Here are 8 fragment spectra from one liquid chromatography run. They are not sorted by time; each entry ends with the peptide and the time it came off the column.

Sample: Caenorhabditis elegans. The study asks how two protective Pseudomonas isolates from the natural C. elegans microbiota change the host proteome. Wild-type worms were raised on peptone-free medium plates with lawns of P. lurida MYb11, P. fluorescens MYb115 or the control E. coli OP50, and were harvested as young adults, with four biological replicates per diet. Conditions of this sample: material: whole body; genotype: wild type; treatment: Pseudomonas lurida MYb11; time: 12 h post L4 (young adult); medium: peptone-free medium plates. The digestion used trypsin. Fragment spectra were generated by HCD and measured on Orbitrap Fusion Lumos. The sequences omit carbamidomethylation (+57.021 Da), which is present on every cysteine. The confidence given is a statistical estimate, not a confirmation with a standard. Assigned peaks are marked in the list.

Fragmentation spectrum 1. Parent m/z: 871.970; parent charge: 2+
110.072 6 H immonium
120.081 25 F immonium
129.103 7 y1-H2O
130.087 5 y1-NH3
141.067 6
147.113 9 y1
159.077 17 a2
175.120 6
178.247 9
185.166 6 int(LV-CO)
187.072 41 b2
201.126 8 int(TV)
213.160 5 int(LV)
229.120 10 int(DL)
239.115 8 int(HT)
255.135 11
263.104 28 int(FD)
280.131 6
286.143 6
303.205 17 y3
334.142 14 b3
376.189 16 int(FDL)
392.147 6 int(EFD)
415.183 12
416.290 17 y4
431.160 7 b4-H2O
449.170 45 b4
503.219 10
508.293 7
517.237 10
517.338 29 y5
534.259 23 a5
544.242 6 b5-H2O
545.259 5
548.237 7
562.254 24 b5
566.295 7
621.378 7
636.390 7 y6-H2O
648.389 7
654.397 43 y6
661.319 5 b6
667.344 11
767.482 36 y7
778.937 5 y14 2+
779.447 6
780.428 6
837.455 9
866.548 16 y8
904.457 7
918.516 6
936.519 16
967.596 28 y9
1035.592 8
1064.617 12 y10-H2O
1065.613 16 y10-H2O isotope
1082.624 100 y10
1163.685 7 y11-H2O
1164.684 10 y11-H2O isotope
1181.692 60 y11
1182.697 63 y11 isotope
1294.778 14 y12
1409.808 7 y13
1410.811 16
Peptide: GEFDLVDTVLHTLGVK
Est. probability: 0.99
Competing matches: none in contention
tR = 171.0 min

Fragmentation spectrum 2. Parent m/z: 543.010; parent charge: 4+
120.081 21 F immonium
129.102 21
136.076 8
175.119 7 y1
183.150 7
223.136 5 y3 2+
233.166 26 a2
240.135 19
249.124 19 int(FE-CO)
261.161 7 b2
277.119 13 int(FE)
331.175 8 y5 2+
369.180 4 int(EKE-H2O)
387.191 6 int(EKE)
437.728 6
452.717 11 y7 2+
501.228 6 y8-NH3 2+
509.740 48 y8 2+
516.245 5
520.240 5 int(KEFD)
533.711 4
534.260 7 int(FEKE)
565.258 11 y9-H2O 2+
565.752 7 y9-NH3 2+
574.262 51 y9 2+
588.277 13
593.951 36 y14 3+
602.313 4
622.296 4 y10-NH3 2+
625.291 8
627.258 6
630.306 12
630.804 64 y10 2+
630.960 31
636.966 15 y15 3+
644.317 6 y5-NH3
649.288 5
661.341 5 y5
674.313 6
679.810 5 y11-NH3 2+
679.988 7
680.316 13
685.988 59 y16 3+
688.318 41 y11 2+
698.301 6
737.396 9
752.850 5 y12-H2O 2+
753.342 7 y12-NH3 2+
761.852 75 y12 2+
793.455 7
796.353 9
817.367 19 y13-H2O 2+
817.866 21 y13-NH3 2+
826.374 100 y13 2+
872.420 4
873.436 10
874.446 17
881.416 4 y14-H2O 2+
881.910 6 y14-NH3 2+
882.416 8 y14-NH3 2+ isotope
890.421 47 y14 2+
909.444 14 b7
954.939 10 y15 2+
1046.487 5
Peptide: IFEKEFDLENNESENRR
Est. probability: 0.99
Competing matches: none in contention
tR = 90.1 min

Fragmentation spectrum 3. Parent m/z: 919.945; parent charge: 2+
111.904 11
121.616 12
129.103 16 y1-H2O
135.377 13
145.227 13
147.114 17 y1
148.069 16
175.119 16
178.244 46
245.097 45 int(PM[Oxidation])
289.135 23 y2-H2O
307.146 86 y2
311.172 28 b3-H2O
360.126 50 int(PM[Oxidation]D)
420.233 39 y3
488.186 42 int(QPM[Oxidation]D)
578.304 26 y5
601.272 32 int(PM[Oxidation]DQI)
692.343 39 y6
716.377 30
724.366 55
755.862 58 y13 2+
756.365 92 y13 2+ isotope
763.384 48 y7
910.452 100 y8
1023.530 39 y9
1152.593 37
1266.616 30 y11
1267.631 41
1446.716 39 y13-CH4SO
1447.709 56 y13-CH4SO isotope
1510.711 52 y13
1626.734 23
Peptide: ISQPM[Oxidation]DQIFANSAICK
Est. probability: 0.99
Competing matches: none in contention
tR = 102.1 min

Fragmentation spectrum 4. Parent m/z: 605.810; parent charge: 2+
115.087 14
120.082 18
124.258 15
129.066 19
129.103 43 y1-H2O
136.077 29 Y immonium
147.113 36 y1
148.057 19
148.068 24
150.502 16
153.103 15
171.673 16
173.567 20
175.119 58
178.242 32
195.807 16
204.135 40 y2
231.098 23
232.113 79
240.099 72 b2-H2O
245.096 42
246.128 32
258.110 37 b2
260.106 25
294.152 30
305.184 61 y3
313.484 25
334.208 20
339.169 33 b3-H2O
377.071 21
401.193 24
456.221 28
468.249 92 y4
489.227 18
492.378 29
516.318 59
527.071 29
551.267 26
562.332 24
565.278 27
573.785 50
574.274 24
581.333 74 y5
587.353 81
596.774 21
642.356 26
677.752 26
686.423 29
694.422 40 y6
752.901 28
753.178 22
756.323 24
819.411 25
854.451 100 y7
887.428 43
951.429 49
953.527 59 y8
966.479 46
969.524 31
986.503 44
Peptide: EQVCIIYTGK
Est. probability: 0.99
Competing matches: none in contention
tR = 85.8 min

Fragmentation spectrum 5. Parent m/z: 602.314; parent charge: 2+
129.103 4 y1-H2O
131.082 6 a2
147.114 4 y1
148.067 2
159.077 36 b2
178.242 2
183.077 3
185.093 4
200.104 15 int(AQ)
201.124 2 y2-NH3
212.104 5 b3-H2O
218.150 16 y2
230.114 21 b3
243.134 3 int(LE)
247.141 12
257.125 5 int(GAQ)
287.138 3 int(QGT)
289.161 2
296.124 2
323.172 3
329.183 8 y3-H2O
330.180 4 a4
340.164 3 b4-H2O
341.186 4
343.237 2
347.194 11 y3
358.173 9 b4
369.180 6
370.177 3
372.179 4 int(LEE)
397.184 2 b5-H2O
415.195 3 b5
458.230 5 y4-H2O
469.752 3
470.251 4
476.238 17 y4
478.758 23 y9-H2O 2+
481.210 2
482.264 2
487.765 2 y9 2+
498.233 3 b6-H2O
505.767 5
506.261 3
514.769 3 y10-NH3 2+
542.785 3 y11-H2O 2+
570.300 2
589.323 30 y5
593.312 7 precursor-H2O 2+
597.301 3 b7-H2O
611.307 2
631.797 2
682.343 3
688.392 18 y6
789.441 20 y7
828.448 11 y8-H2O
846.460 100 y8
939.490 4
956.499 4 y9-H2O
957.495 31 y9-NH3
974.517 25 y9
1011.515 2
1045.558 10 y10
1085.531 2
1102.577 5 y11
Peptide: TGAQGTVLEEAK
Est. probability: 0.99
Competing matches: none in contention
tR = 54.1 min

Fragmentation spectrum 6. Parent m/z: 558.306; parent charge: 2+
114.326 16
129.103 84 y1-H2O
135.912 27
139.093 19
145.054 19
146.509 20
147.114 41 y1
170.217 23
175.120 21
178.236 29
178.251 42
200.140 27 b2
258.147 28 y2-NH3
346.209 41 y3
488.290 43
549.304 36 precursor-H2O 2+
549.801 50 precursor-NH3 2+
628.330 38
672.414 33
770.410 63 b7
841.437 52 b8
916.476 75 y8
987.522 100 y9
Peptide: KAQEELAAQK
Est. probability: 0.99
Competing matches: none in contention
tR = 30.7 min

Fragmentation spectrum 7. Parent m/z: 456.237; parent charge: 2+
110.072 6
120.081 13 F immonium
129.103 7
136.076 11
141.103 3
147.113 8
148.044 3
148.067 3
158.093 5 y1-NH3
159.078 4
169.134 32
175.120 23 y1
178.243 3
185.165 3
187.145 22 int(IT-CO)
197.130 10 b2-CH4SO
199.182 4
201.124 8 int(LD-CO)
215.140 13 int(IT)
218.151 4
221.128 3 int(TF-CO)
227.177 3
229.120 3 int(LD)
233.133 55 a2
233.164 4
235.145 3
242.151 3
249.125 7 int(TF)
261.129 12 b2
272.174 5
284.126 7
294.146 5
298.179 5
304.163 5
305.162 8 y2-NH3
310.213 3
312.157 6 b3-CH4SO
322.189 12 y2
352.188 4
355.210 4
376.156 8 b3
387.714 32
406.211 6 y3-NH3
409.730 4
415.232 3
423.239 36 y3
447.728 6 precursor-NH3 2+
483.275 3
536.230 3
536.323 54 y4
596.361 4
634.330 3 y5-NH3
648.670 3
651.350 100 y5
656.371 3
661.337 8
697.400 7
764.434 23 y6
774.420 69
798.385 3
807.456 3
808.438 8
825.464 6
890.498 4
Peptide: M[Oxidation]LDITFR
Est. probability: 0.99
Competing matches: none in contention
tR = 99.8 min

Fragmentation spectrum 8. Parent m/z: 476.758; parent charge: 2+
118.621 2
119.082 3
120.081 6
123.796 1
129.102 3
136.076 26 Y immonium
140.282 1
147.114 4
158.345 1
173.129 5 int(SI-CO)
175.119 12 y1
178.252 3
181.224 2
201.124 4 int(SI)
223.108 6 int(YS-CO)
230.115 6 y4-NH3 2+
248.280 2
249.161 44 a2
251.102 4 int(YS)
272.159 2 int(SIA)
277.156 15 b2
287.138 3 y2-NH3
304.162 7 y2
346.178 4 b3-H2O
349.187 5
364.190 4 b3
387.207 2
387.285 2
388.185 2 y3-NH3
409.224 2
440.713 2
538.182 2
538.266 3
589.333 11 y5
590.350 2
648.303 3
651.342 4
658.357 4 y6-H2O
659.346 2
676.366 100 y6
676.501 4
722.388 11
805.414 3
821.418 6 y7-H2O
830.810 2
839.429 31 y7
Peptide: IYSIATER
Est. probability: 0.99
Competing matches: none in contention
tR = 63.7 min